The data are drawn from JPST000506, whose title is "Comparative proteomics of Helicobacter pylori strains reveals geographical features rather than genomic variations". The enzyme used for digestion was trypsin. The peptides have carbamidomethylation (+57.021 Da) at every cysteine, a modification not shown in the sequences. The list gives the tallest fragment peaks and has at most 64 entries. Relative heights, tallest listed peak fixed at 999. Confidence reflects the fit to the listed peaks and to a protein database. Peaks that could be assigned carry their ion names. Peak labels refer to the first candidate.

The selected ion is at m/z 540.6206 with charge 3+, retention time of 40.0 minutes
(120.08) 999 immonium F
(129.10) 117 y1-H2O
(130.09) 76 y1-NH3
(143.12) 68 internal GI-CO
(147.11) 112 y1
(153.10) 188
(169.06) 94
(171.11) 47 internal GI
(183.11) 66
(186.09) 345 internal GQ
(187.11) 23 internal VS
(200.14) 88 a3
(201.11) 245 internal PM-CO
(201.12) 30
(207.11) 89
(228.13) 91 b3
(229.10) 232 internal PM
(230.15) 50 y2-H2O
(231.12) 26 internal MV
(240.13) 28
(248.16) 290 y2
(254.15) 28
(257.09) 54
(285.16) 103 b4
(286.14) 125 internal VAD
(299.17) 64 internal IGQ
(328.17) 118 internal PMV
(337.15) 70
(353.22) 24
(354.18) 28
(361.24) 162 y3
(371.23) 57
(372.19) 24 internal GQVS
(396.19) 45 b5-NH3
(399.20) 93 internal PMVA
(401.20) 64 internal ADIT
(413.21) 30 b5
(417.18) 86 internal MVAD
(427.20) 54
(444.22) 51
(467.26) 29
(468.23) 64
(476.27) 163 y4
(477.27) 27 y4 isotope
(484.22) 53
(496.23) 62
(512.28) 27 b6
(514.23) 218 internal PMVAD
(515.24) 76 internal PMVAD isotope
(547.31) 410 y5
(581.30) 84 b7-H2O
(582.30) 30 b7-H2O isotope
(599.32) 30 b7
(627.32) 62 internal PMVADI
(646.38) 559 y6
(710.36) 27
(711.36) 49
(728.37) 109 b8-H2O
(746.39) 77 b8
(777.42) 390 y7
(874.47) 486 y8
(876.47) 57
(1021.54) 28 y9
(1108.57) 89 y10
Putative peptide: GGIGQVSFPMVADITK
Reliability: 99%
Modified residues: none; Formula: C72H118N18O22S; Calculated monoisotopic mass: 1618.8389 Da; Intensity explained: 85%; Bonds covered: 13 of 15; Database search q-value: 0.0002; Protein match: Alkyl hydroperoxide reductase C (ahpC, P56876); Residues: 92-107; Order taken from the database: G1-I3